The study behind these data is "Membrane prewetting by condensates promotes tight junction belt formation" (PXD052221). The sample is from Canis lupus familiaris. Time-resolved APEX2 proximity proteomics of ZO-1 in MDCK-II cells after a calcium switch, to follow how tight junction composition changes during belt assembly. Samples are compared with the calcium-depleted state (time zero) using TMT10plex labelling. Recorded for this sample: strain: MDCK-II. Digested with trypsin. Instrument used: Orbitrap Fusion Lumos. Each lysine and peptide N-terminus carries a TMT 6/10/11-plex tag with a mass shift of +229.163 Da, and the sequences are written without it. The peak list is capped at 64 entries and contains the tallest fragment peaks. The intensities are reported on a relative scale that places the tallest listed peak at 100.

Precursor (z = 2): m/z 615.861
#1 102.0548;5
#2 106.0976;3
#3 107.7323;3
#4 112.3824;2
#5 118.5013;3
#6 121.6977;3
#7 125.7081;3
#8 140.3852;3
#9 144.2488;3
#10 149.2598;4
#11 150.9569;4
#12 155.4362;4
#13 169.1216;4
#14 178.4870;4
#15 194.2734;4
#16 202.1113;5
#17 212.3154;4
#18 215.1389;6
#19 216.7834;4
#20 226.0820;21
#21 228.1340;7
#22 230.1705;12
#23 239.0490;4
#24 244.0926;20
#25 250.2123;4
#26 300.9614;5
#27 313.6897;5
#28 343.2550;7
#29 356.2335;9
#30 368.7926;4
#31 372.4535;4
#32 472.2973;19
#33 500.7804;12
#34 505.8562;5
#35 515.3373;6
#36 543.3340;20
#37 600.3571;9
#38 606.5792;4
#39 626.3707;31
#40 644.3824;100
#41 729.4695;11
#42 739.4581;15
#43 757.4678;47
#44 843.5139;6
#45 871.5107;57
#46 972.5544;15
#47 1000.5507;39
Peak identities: b1 (343.2550), b2 (472.2973), b3 (543.3340), b4 (644.3824), b5 (757.4678), b6 (871.5107), b4-18 (626.3707), b5-18 (739.4581), a3 (515.3373), a5 (729.4695), a6 (843.5139), internal-TI (215.1389), internal-IN (228.1340), immonium E (102.0548), tag ion (230.1705)
What it could be: {"LEATINDLI": "highly likely"}
Bonds covered: 6 of 8; Neutral mass: 1229.707 Da